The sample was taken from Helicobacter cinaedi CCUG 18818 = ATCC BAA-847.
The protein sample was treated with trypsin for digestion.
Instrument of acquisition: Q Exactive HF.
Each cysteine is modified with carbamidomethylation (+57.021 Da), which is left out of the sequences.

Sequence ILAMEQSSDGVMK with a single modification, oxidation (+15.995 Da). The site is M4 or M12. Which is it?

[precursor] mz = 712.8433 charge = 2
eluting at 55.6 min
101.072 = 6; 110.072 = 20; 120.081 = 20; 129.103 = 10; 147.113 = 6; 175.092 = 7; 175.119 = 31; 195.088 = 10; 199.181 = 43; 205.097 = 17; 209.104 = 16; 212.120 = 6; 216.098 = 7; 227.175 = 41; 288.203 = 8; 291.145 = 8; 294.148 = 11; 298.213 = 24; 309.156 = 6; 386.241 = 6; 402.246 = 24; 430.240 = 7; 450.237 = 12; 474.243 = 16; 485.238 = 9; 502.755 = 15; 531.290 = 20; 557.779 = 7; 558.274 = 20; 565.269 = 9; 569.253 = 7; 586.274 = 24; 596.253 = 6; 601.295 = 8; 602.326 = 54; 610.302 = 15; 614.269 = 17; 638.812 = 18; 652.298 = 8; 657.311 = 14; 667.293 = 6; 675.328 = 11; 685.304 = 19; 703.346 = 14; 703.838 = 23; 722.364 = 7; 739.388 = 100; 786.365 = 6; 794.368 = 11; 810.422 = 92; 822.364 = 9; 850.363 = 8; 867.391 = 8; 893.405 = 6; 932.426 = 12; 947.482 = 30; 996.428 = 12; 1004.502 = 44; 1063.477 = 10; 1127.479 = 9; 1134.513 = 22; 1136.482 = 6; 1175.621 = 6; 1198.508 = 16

Result: site M12, ILAMEQSSDGVM[Oxidation]K. The assignment to M12 agrees with y2 at 294.148, y4 at 450.237 and y9 at 996.428, while the assignment to M4 does not.

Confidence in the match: 99%
Explained peaks: [(101.072, "immonium Q"), (129.103, "y1-H2O"), (147.113, "y1"), (199.181, "a2"), (227.175, "b2"), (294.148, "y2"), (298.213, "b3"), (386.241, "y4-CH4SO"), (450.237, "y4"), (565.269, "y5"), (652.298, "y6"), (675.328, "y7-CH4SO"), (703.838, "p-H2O++"), (850.363, "y8-NH3"), (867.391, "y8"), (932.426, "y9-CH4SO"), (996.428, "y9"), (1063.477, "y10-CH4SO"), (1127.479, "y10"), (1134.513, "y11-CH4SO"), (1198.508, "y11")]